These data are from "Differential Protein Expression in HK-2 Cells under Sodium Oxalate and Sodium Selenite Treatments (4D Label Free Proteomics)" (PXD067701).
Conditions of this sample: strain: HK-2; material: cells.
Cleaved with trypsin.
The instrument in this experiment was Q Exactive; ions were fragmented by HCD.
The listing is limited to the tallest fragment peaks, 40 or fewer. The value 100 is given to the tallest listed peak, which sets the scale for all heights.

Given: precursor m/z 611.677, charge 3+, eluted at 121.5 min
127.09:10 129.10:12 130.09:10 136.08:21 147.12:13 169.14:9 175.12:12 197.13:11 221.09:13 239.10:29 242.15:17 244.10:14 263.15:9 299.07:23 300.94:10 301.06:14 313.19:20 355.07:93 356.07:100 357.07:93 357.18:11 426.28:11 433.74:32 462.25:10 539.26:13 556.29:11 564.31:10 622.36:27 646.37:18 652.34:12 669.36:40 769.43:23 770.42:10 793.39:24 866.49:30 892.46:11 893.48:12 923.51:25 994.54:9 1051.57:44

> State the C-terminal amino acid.
K = lysine.

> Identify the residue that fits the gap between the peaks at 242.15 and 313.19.
The spacing of 71.04 matches alanine (A), whose residue mass is 71.04.

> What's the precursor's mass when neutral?
It comes to 1832.009 Da, via (m/z − 1.00728) × 3.

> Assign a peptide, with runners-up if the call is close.
IQAINEIGAGPFSQFIK [confident]

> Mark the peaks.
ion	m/z
y1-H2O	129.10
y1-NH3	130.09
y1	147.12
b2	242.15
b3	313.19
b4	426.28
y7 2+	433.74
y8 2+	462.25
y5	622.36
b6-NH3	652.34
b6	669.36
y6	769.43
y7	866.49
b9-NH3	893.48
y8	923.51
y9	994.54
y10	1051.57

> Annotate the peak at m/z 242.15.
The peak at m/z 242.15 belongs to b2, i.e. the first 2 residues (IQ), charge 1+.